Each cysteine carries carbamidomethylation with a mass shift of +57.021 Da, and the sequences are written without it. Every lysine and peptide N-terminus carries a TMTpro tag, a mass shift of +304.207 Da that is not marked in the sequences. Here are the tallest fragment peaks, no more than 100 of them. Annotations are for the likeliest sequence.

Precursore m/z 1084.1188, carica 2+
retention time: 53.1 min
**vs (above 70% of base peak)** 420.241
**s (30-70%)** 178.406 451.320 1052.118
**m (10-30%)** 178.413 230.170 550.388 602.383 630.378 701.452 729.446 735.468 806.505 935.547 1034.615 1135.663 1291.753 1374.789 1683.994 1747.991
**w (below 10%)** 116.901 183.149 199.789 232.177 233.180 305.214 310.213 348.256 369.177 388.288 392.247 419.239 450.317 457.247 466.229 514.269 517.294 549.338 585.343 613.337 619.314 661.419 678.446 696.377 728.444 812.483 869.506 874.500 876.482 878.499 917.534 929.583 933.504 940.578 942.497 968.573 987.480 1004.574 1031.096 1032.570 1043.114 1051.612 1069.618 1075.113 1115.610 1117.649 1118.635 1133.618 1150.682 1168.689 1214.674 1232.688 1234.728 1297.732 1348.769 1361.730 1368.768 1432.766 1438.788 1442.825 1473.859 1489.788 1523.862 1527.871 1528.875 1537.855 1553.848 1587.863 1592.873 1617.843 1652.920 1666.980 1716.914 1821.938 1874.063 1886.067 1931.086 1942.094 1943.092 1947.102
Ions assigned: 305.214 (whole tag), 310.213 (internal PIV), 392.247 (a1), 420.241 (b1), 451.320 (y1), 457.247 (internal PIVM[+15.9949]), 514.269 (internal PIVM[+15.9949]G), 517.294 (b2), 550.388 (y2), 602.383 (a3), 613.337 (internal PIVM[+15.9949]GV), 630.378 (b3), 661.419 (y3-NH3), 678.446 (y3), 701.452 (a4), 729.446 (b4), 735.468 (y4), 806.505 (y5), 812.483 (b5-CH4SO), 869.506 (b6-CH4SO), 874.500 (y14 2+), 876.482 (b5), 917.534 (y6-H2O), 933.504 (b6), 935.547 (y6), 968.573 (b7-CH4SO), 1004.574 (a7), 1032.570 (b7), 1034.615 (y7), 1052.118 (precursor-CH4SO 2+), 1069.618 (b8-CH4SO), 1075.113 (precursor-H2O 2+), 1115.610 (b8-H2O), 1117.649 (y8-H2O), 1118.635 (y8-NH3), 1133.618 (b8), 1135.663 (y8), 1168.689 (b9-CH4SO), 1214.674 (b9-H2O), 1232.688 (b9), 1234.728 (y9), 1291.753 (y10), 1297.732 (b10-CH4SO), 1361.730 (b10), 1368.768 (b11-CH4SO), 1374.789 (y11-CH4SO), 1432.766 (b11), 1438.788 (y11), 1473.859 (y12-CH4SO), 1489.788 (b12), 1537.855 (y12), 1553.848 (b13-CH4SO), 1617.843 (b13), 1652.920 (b14-CH4SO), 1683.994 (y14-CH4SO), 1716.914 (b14), 1747.991 (y14)
Best hit: DPIVM[+15.9949]GVTVEAGQVK 99%
Calculated monoisotopic mass: 2166.2215 Da | Error: +0.7 ppm | Share of listed intensity explained: 76% | Backbone bonds with an ion: 14 of 14 | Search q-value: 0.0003 | Source protein: Eukaryotic translation initiation factor 5B (EIF5B, O60841) | Position in protein: 1106-1120 | Species: Homo sapiens | Observed mass: 2166.223 Da

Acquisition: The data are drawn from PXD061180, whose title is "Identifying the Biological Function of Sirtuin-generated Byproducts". Organism: Homo sapiens. Sample details: strain: HCT116; material: cell lysate; extract: soluble fraction after 48-58 °C heat gradient; multiplexed treatments: water control, O-acetyl-ADP-ribose, ADP-ribose, nicotinamide, NAD, AMP (1 mM each). Proteins were proteolysed with trypsin. Run on Orbitrap Fusion Lumos, fragmented with HCD.